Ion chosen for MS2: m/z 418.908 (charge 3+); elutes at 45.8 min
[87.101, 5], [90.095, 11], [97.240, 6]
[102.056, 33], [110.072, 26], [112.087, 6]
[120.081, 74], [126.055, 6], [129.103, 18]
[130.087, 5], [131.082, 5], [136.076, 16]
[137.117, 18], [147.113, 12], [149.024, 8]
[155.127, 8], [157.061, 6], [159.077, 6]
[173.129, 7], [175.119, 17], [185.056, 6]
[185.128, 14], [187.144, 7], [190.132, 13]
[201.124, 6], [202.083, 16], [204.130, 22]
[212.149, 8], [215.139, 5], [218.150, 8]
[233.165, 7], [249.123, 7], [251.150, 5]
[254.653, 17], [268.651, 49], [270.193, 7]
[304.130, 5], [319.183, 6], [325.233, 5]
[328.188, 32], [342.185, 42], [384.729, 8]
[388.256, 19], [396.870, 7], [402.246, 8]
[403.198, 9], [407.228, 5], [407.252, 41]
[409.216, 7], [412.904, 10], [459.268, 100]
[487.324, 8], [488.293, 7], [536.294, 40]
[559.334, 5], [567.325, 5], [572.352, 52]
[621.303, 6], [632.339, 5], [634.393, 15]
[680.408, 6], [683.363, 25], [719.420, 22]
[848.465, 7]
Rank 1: RIHEFIGNIR
Certainty: very strong, 99%
Modifications: none; Molecular formula: C56H91N19O14; Monoisotopic mass: 1253.6993 Da; Bonds covered: 7 of 9; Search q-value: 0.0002; Species: Drosophila melanogaster
Peak assignments:
[87.101, 5] unassigned, [90.095, 11] unassigned, [97.240, 6] unassigned
[102.056, 33] immonium E, [110.072, 26] immonium H, [112.087, 6] immonium R-17
[120.081, 74] immonium F, [126.055, 6] unassigned, [129.103, 18] unassigned
[130.087, 5] unassigned, [131.082, 5] unassigned, [136.076, 16] unassigned
[137.117, 18] unassigned, [147.113, 12] unassigned, [149.024, 8] unassigned
[155.127, 8] unassigned, [157.061, 6] unassigned, [159.077, 6] unassigned
[173.129, 7] unassigned, [175.119, 17] y1, [185.056, 6] unassigned
[185.128, 14] unassigned, [187.144, 7] unassigned, [190.132, 13] unassigned
[201.124, 6] unassigned, [202.083, 16] unassigned, [204.130, 22] b3^2
[212.149, 8] unassigned, [215.139, 5] unassigned, [218.150, 8] unassigned
[233.165, 7] unassigned, [249.123, 7] unassigned, [251.150, 5] int(IH)
[254.653, 17] unassigned, [268.651, 49] b4^2, [270.193, 7] b2
[304.130, 5] unassigned, [319.183, 6] unassigned, [325.233, 5] unassigned
[328.188, 32] unassigned, [342.185, 42] b5^2, [384.729, 8] unassigned
[388.256, 19] unassigned, [396.870, 7] unassigned, [402.246, 8] y3
[403.198, 9] unassigned, [407.228, 5] unassigned, [407.252, 41] b3
[409.216, 7] unassigned, [412.904, 10] parent-18^3, [459.268, 100] y4
[487.324, 8] unassigned, [488.293, 7] unassigned, [536.294, 40] b4
[559.334, 5] unassigned, [567.325, 5] unassigned, [572.352, 52] y5
[621.303, 6] unassigned, [632.339, 5] unassigned, [634.393, 15] unassigned
[680.408, 6] unassigned, [683.363, 25] b5, [719.420, 22] y6
[848.465, 7] y7

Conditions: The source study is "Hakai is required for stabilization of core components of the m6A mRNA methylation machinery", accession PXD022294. Sampled organism(s): Drosophila melanogaster. The sample: strain: S2R+; material: cells; silac mix: Hakai knockdown (heavy) vs lacZ control knockdown (light), forward. Cleavage enzyme: trypsin. Run on Q Exactive Plus, fragmented with HCD.